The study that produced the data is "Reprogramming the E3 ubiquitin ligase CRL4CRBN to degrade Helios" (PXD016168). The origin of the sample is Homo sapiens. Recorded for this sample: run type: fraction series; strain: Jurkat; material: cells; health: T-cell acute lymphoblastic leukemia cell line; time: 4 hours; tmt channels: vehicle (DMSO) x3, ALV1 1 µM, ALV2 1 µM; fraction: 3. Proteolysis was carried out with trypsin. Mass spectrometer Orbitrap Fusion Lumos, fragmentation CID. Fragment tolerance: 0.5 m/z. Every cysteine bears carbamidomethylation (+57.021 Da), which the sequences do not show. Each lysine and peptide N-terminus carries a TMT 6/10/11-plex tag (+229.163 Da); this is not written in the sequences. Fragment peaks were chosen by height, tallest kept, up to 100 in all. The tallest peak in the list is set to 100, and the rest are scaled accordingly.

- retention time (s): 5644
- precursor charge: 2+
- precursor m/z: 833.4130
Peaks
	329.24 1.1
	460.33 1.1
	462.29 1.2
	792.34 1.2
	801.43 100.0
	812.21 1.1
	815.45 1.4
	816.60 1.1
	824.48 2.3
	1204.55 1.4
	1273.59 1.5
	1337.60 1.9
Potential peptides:
* VMASM[Oxidation]FYEVSTR | fairly confident
* VM[Oxidation]ASMFYEVSTR | doubtful
Molecular formula: C70[13C]4H117N16[15N]O22S2
Calculated mass: 1664.8105 Da
Explained intensity: 8%
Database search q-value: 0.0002
From protein: Multifunctional protein CAD (CAD, P27708)
Measured neutral mass: 1664.811 Da
Residues the ladder does not order: A3-E8, V9-R12
Explained peaks, taking the likeliest candidate: 329.24 b1 | 460.33 b2 | 462.29 y4 | 824.48 precursor-H2O 2+ | 1204.55 b8 | 1337.60 y11